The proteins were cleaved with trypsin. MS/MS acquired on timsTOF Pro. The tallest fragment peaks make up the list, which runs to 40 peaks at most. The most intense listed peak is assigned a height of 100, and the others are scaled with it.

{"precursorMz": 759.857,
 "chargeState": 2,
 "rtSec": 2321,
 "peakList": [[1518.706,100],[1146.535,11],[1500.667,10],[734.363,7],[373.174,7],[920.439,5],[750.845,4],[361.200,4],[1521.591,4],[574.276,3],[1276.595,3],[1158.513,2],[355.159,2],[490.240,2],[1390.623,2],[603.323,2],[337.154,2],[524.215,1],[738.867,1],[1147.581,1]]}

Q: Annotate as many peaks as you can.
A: 361.200 y2, 490.240 y3, 603.323 y4, 734.363 y5, 920.439 y6, 1146.535 y8, 373.174 b3, 1158.513 b9, 355.159 b3-H2O, 750.845 precursor-H2O++, 1518.706 precursor

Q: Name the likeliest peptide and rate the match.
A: KDEPEWMLEWR
Confidence: secure, 99%
Alternatives: none found